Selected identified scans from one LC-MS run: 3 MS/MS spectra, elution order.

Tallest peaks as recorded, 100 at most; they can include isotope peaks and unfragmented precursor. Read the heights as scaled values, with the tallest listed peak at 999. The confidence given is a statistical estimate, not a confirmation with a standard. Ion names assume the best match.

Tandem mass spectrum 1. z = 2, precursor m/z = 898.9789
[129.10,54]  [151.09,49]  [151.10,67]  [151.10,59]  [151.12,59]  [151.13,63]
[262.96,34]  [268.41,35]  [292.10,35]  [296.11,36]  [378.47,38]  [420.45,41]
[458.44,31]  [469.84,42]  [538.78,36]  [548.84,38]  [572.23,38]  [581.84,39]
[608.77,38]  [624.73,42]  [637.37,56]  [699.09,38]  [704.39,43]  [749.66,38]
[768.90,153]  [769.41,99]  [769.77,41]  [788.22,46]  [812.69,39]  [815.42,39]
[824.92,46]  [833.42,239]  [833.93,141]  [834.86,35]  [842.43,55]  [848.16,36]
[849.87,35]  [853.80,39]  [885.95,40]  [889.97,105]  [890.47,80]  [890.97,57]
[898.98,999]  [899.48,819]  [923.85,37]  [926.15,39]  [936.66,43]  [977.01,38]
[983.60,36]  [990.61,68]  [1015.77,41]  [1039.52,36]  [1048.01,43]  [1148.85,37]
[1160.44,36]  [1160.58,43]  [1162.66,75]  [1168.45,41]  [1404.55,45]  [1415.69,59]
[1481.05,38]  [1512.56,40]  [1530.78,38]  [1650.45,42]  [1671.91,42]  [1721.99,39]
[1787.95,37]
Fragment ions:
  1160.58 y11
  1415.69 y14
  637.37 b6
  990.61 b9
  1162.66 b11
  581.84 b11++
  704.39 b14++
  768.90 b15++
  833.42 b16++
  824.92 b16-NH3++
  889.97 precursor-H2O++
  898.98 precursor++
  769.41 b15++ isotope
  833.93 b16++ isotope
  899.48 precursor++ isotope
Ranked matches:
* PRKPSAPKKGDSSAEEL (probable, 90%)

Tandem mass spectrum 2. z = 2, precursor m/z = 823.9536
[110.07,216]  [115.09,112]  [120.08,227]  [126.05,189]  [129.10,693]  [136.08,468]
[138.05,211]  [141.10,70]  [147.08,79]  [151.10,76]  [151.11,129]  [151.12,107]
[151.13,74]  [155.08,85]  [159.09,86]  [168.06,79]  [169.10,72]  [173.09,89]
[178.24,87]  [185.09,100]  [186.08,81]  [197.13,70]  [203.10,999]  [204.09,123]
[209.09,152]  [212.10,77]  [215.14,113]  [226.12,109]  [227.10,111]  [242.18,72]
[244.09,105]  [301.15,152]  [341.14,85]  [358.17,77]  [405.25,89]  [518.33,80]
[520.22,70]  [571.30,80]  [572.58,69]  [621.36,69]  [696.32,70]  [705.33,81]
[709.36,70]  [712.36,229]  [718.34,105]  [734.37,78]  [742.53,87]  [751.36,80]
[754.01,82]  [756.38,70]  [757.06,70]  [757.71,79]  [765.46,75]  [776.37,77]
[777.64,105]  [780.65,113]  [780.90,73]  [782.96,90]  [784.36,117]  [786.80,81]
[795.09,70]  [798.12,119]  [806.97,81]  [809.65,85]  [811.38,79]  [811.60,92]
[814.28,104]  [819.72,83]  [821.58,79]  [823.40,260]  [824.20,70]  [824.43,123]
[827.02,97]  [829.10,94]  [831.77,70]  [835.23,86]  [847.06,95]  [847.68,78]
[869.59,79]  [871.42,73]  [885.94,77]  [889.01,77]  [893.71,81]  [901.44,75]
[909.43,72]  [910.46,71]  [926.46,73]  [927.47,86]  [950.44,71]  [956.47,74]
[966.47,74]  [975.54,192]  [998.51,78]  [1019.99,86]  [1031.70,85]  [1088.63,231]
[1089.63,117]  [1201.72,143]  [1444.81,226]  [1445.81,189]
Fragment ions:
  203.10 y2
  242.18 b2
  405.25 b3
  518.33 b4
  975.54 b8
  1088.63 b9
  1201.72 b10
  1444.81 b12
  185.09 y2-H2O
  341.14 NEP internal
  136.08 Y immonium
  1089.63 b9 isotope
  1445.81 b12 isotope
Ranked matches:
* IKYIKDDVILNEPS (confident, 98%)

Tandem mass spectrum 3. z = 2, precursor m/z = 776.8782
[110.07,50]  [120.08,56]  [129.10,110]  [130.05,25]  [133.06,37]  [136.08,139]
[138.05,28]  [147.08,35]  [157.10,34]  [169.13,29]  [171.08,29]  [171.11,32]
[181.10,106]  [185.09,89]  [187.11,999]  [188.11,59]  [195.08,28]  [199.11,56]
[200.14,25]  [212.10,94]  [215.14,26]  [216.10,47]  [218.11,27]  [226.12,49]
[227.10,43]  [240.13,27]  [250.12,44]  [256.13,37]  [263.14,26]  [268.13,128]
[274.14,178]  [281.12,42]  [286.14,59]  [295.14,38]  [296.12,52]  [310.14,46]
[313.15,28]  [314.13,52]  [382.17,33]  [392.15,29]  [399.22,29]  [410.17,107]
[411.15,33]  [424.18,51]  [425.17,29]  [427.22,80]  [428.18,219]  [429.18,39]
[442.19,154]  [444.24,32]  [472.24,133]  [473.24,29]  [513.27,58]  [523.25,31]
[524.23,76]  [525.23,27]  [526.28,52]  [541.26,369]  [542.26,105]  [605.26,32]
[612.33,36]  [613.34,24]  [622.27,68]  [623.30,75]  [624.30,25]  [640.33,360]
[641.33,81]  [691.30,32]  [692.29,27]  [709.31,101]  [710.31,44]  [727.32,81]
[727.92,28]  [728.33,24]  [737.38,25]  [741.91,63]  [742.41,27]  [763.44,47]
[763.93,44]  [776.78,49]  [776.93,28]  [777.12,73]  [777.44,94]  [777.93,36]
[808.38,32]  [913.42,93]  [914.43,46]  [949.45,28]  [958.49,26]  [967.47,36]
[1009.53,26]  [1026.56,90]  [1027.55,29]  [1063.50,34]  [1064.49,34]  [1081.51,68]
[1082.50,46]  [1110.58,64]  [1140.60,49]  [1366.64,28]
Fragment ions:
  187.11 y2
  274.14 y3
  472.24 y5
  913.42 y9
  212.10 b2
  428.18 b4
  541.26 b5
  640.33 b6
  737.38 b7
  967.47 b9
  1081.51 b10
  1366.64 b13
  256.13 y3-H2O
  195.08 b2-NH3
  281.12 b3-H2O
  410.17 b4-H2O
  411.15 b4-NH3
  523.25 b5-H2O
  524.23 b5-NH3
  623.30 b6-NH3
  949.45 b9-H2O
  1063.50 b10-H2O
  1064.49 b10-NH3
  513.27 a5
  612.33 a6
  157.10 PS-CO internal
  171.11 PT-CO internal
  181.10 PT-H2O internal
  185.09 PS internal
  199.11 PT internal
  216.10 TN internal
  227.10 PE internal
  268.13 PTS-H2O internal
  286.14 PTS internal
  295.14 TNP-H2O internal
  296.12 PSE-H2O internal
  313.15 TNP internal
  314.13 PSE internal
  427.22 PSEI internal
  442.19 PETN internal
  526.28 PSEIV internal
  188.11 y2 isotope
  429.18 b4 isotope
  473.24 y5 isotope
  525.23 b5-NH3 isotope
  542.26 b5 isotope
  613.34 a6 isotope
  624.30 b6-NH3 isotope
  641.33 b6 isotope
  914.43 y9 isotope
Ranked matches:
* NPSEIVPETNPTSPA (confident, 99%)

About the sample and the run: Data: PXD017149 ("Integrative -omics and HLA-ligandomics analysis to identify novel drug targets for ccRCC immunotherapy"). The sample was taken from Homo sapiens. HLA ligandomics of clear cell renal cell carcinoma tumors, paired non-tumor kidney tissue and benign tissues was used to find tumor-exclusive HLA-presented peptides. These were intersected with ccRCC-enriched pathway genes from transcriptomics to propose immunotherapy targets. Sample details: material: tumor tissue; clinical group: clear cell renal cell carcinoma; extract: HLA class II peptides (Tü39 and L243 immunoprecipitation). Prep note: protease digestion skipped. The instrument was LTQ Orbitrap, and the fragmentation method was HCD.